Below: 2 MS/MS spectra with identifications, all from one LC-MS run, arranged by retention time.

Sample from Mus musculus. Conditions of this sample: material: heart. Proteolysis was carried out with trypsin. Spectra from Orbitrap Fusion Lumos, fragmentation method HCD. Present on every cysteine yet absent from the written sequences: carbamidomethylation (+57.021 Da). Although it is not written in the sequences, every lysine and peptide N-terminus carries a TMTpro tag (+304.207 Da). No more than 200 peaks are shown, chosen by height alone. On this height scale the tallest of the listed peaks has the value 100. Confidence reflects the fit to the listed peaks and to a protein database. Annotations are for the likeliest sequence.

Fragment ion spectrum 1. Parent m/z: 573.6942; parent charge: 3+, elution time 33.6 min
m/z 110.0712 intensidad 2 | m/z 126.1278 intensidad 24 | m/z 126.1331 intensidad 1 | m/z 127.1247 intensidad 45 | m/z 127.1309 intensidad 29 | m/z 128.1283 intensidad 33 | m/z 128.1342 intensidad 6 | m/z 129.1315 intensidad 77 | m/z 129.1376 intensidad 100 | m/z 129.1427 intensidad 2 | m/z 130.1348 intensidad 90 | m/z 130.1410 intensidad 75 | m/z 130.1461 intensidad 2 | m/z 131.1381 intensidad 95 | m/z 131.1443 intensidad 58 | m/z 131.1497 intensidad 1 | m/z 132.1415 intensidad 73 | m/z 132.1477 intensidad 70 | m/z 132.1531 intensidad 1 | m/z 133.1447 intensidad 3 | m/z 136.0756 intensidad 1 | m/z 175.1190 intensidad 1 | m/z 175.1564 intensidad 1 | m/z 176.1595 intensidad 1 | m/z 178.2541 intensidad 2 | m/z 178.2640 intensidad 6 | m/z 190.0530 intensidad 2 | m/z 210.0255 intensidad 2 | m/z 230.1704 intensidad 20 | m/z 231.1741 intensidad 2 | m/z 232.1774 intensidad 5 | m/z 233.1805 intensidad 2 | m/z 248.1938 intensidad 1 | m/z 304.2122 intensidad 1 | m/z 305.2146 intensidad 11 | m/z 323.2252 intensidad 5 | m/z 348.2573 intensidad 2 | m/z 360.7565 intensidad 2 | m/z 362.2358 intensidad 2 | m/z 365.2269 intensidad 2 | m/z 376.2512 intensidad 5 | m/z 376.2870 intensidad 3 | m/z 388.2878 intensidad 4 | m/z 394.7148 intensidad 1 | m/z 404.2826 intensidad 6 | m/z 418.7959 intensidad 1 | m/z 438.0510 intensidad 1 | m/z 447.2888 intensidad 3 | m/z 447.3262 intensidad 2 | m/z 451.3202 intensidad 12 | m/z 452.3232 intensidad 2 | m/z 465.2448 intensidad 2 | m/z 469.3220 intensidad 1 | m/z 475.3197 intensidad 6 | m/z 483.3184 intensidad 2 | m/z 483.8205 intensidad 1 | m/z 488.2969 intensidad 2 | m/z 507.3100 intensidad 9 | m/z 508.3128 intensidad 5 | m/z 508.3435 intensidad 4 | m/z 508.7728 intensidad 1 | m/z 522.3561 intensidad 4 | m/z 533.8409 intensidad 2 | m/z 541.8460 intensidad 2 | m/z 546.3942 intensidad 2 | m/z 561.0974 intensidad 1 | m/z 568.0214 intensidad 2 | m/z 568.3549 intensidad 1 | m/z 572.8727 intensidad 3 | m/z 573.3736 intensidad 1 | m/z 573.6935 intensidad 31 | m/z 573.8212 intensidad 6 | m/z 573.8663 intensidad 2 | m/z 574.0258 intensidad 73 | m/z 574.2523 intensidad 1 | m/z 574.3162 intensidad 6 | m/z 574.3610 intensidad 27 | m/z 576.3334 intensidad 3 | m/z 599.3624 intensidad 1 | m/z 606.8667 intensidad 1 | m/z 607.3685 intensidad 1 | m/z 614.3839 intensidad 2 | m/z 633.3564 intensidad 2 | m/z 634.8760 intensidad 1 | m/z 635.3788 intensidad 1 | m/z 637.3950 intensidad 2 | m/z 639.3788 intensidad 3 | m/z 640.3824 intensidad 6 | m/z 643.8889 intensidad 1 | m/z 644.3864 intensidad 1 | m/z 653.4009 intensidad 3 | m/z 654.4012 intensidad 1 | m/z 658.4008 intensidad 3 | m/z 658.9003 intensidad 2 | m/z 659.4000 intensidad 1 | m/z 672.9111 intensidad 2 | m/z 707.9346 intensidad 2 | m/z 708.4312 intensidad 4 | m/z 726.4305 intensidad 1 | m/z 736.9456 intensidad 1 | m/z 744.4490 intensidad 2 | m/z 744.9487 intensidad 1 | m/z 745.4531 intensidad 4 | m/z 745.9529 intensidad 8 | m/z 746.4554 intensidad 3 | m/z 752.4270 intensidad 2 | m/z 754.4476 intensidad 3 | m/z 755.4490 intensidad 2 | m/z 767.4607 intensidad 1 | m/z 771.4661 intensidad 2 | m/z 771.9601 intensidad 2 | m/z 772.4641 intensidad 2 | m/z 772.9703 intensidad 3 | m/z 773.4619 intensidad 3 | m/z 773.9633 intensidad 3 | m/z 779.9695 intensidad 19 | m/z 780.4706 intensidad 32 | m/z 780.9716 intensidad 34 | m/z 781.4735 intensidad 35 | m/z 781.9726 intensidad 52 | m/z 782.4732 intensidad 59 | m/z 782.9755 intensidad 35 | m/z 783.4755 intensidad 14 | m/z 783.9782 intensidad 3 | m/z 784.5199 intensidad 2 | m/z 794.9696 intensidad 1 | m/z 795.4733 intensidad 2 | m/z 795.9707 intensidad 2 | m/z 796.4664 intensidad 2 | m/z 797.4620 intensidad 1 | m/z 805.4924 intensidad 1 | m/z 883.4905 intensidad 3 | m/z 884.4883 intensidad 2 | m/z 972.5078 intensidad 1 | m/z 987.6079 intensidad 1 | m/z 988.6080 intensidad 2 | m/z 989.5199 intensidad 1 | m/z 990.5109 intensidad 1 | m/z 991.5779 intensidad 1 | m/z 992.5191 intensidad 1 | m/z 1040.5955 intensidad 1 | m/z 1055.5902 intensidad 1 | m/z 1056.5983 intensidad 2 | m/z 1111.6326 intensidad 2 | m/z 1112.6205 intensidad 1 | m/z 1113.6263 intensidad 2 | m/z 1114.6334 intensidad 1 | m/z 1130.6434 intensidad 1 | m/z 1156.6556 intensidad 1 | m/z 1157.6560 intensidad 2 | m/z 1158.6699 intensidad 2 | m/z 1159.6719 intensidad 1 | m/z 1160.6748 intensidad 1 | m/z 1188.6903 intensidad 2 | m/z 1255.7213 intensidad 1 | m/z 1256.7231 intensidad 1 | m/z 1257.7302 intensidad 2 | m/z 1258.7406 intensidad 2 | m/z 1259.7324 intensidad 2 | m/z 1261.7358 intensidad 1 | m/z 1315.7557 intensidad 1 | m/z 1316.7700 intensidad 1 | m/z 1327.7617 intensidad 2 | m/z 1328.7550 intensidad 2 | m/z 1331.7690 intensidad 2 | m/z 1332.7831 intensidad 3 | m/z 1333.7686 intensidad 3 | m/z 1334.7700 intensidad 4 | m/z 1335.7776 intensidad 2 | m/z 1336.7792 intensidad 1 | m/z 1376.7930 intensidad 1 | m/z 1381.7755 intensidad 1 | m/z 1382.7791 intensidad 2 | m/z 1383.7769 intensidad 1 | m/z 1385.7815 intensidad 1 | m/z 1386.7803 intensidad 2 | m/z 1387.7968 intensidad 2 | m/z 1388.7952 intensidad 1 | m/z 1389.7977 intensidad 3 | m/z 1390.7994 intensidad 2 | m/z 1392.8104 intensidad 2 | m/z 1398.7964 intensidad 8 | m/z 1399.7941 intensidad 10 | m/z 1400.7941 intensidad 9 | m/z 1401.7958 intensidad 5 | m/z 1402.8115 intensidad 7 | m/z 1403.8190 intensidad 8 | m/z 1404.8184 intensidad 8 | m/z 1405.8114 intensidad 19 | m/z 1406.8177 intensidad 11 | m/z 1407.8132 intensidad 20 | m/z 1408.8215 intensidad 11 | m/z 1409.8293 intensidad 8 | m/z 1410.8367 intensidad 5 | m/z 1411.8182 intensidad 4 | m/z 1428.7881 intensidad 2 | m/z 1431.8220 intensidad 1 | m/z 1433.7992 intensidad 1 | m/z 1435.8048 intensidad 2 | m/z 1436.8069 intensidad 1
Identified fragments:
126.1278 → reporter ion
126.1331 → reporter ion
127.1247 → reporter ion
127.1309 → reporter ion
128.1283 → reporter ion
128.1342 → reporter ion
129.1315 → reporter ion
129.1376 → reporter ion
129.1427 → reporter ion
130.1348 → reporter ion
130.1410 → reporter ion
130.1461 → reporter ion
131.1381 → reporter ion
131.1443 → reporter ion
131.1497 → reporter ion
132.1415 → reporter ion
132.1477 → reporter ion
132.1531 → reporter ion
133.1447 → reporter ion
305.2146 → whole tag
376.2870 → a1
404.2826 → b1
418.7959 → b2++
451.3202 → y1
452.3232 → y1 iso1
483.3184 → b3++
483.8205 → b3++ iso1
522.3561 → y2
533.8409 → b4++
568.0214 → precursor-NH3+++
568.3549 → precursor-NH3+++ iso1
573.6935 → precursor+++
599.3624 → b5++
634.8760 → b6++
635.3788 → b6++ iso1
653.4009 → y3
654.4012 → y3 iso1
658.4008 → y6++
658.9003 → y6++ iso1
659.4000 → y6++ iso2
754.4476 → y4
755.4490 → y4 iso1
883.4905 → y5
884.4883 → y5 iso1
Assignment: VKETMAK
How sure: 0.90
Runners-up: n/a
Matched intensity: 52%
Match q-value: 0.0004
From protein: Prostaglandin reductase 2 (Ptgr2, Q8VDQ1)
Residues: 314-320
Species: Mus musculus

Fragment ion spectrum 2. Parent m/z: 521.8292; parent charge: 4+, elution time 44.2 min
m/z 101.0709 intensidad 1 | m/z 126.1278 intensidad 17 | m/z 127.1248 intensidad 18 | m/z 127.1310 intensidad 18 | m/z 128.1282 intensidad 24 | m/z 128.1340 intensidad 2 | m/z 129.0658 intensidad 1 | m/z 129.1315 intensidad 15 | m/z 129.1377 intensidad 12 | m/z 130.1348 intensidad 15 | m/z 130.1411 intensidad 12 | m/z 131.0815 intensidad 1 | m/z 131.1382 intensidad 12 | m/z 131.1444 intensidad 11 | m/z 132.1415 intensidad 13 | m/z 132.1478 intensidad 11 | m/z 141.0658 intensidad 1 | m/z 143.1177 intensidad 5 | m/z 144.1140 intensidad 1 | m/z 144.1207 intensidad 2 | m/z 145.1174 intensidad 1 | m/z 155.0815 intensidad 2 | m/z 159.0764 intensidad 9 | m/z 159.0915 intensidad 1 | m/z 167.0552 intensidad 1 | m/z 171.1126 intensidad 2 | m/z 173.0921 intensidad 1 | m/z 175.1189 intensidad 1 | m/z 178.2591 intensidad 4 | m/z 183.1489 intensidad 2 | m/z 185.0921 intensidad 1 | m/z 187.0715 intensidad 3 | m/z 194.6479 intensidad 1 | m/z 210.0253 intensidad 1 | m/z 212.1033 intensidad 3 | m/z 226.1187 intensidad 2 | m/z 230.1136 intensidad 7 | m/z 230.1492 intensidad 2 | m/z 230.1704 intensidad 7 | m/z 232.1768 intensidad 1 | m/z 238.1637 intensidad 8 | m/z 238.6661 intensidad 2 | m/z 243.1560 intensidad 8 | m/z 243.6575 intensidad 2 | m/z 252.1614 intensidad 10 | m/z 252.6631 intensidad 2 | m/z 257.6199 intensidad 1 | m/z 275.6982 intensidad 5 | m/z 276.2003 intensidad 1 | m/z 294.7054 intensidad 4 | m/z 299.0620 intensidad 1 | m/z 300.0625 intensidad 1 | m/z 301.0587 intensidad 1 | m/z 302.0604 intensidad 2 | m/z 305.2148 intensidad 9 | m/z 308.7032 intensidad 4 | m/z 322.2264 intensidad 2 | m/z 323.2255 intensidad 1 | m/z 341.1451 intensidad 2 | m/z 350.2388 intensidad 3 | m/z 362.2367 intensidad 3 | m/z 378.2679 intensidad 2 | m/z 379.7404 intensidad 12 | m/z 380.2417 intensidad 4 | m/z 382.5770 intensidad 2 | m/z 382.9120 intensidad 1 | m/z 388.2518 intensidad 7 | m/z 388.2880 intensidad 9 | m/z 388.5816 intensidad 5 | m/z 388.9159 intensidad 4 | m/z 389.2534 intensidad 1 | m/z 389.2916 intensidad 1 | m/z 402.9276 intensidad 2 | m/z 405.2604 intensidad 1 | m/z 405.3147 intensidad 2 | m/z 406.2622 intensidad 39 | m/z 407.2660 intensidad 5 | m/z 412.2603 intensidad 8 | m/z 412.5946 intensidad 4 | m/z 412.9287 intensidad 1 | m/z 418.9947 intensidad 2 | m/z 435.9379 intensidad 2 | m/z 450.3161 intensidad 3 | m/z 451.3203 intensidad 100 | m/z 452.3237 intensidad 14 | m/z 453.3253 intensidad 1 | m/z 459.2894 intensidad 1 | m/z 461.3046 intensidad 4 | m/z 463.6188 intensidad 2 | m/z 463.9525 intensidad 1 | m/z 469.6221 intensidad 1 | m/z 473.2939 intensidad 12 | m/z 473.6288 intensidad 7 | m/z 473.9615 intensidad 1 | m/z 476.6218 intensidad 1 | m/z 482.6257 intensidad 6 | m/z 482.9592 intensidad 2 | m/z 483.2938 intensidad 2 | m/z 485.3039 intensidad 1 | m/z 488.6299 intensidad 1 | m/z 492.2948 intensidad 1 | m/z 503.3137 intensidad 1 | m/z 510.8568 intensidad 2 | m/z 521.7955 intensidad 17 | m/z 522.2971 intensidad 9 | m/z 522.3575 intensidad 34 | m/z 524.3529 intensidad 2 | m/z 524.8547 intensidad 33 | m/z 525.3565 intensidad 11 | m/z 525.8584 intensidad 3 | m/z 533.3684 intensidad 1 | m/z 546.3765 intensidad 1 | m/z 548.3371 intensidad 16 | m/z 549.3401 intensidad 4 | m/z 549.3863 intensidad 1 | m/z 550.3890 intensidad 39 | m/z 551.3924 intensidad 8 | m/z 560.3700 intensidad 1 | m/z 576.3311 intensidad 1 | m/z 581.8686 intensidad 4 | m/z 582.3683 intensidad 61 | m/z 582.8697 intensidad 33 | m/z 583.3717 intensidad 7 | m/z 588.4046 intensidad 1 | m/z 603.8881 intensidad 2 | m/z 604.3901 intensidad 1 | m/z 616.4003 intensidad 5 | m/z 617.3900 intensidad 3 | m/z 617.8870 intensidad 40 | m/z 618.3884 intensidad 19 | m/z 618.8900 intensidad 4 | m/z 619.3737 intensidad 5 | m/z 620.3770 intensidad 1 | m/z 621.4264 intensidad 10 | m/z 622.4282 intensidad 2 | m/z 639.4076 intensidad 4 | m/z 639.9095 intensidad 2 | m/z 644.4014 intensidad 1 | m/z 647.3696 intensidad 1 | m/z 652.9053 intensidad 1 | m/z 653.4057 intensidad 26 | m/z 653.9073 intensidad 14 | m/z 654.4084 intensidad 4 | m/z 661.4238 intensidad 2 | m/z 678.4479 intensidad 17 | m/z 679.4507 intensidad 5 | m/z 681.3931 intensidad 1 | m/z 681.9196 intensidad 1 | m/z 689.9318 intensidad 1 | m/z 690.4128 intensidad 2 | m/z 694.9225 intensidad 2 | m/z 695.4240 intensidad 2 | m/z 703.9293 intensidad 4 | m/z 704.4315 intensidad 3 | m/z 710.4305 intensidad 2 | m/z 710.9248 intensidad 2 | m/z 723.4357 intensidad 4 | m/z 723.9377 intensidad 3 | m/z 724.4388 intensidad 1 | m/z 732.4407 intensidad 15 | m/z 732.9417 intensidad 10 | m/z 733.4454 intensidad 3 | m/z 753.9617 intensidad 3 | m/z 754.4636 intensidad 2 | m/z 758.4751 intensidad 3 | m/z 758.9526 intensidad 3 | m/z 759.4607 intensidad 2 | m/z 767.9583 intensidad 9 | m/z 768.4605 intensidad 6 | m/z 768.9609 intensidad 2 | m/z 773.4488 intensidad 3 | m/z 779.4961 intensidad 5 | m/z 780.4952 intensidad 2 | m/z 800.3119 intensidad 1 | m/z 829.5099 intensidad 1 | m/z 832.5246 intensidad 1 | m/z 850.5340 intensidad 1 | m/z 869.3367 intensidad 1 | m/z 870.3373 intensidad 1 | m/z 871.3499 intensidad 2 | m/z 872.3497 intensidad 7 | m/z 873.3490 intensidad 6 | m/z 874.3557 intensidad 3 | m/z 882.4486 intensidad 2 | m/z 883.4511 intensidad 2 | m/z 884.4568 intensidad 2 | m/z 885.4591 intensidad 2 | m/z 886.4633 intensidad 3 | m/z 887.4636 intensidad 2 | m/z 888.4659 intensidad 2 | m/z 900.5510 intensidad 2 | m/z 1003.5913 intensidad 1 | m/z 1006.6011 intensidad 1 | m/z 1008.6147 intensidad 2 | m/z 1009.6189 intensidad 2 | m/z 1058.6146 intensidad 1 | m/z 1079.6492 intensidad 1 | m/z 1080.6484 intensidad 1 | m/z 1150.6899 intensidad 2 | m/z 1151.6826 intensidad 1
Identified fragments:
101.0709 → int GA-CO
126.1278 → reporter ion
127.1248 → reporter ion
127.1310 → reporter ion
128.1282 → reporter ion
128.1340 → reporter ion
129.0658 → int GA
129.1315 → reporter ion
129.1377 → reporter ion
130.1348 → reporter ion
130.1411 → reporter ion
131.0815 → int TG-CO
131.1382 → reporter ion
131.1444 → reporter ion
132.1415 → reporter ion
132.1478 → reporter ion
141.0658 → int TG-H2O
143.1177 → int AV-CO
144.1207 → int AV-CO iso1
155.0815 → int AT-H2O
159.0764 → int TG
171.1126 → int AV
173.0921 → int AT
187.0715 → int DA
212.1033 → int ATG-H2O
230.1136 → int ATG
275.6982 → y2++
276.2003 → y2++ iso1
305.2148 → whole tag
378.2679 → a1
406.2622 → b1
407.2660 → b1 iso1
451.3203 → y1
452.3237 → y1 iso1
453.3253 → y1 iso2
485.3039 → b2-H2O
503.3137 → b2
524.8547 → b4++
525.3565 → b4++ iso1
525.8584 → b4++ iso2
548.3371 → int KD
549.3401 → int KD iso1
550.3890 → y2
551.3924 → y2 iso1
582.3683 → b5++
582.8697 → b5++ iso1
583.3717 → b5++ iso2
588.4046 → a3
616.4003 → b3
617.8870 → b6++
618.3884 → b6++ iso1
618.8900 → b6++ iso2
619.3737 → int KDA
620.3770 → int KDA iso1
621.4264 → y3
622.4282 → y3 iso1
644.4014 → b7-H2O++
653.4057 → b7++
653.9073 → b7++ iso1
654.4084 → b7++ iso2
661.4238 → y4-NH3
678.4479 → y4
679.4507 → y4 iso1
690.4128 → int KDAA
694.9225 → b8-H2O++
695.4240 → b8-H2O++ iso1
703.9293 → b8++
704.4315 → b8++ iso1
723.4357 → b9-H2O++
723.9377 → b9-H2O++ iso1
724.4388 → b9-H2O++ iso2
732.4407 → b9++
732.9417 → b9++ iso1
733.4454 → b9++ iso2
758.4751 → int PIKD
758.9526 → b10-H2O++
759.4607 → b10-H2O++ iso1
767.9583 → b10++
768.4605 → b10++ iso1
768.9609 → b10++ iso2
779.4961 → y5
780.4952 → y5 iso1
829.5099 → int PIKDA
832.5246 → y6-H2O
850.5340 → y6
900.5510 → int PIKDAA
Assignment: TPIKDAATGAVK
How sure: 0.99
Runners-up: n/a
Matched intensity: 71%
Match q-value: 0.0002
From protein: Very long-chain specific acyl-CoA dehydrogenase, mitochondrial (Acadvl, P50544)
Residues: 266-277
Species: Mus musculus